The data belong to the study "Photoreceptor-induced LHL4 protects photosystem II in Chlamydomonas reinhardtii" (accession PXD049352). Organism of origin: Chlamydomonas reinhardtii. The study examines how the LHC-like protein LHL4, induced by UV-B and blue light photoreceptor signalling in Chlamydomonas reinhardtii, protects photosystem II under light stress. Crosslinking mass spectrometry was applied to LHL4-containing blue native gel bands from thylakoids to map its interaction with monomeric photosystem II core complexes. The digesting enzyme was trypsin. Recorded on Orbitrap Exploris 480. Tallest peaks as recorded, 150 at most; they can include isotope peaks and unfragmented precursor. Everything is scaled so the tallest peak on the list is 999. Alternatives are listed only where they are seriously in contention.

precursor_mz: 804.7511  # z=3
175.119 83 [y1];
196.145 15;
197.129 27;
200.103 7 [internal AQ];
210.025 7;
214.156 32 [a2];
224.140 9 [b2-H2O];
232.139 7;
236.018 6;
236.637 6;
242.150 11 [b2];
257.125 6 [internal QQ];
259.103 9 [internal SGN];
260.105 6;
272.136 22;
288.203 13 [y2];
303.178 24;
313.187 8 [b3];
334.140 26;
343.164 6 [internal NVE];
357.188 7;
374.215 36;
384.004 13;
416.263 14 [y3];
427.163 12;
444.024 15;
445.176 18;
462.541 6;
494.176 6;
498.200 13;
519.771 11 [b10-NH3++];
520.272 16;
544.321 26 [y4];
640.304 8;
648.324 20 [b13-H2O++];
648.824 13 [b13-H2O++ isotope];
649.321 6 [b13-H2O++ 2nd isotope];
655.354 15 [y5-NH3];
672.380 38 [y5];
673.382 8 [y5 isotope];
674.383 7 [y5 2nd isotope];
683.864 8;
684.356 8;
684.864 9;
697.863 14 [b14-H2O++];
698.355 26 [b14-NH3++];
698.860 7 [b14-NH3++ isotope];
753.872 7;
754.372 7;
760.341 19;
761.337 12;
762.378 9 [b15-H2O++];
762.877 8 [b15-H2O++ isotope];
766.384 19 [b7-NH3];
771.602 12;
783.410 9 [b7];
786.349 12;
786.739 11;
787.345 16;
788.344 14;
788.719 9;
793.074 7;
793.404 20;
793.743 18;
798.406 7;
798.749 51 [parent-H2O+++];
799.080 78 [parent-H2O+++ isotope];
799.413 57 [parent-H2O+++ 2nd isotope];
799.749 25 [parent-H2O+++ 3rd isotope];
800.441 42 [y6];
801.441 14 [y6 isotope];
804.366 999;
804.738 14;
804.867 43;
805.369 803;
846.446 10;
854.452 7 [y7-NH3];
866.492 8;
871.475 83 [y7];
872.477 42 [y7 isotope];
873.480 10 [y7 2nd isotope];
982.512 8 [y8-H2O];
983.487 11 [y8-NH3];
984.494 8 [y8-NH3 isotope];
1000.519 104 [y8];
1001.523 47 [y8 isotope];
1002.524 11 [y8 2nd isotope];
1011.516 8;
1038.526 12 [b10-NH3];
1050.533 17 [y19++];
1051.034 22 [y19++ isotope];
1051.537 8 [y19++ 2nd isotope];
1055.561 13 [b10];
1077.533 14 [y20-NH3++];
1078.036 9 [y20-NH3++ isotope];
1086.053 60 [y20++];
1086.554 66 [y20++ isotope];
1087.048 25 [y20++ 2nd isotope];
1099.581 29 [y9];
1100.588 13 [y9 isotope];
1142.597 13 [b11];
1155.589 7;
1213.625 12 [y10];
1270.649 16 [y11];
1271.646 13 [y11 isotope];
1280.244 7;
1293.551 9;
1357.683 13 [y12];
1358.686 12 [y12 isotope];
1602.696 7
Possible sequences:
1) QLADAQRSGKSGNVEAQQQQLR: confident
PTMs: none
Elemental formula: C97H166N36O36
Calculated monoisotopic mass: 2411.2265 Da
Precursor error: +2.0 ppm
Explained intensity: 37%
Bond coverage: 15 of 21
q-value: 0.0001
From protein: Peptidase M50 domain-containing protein (CHLRE_03g206929v5, A0A2K3DZR6)
Position in protein: 133-154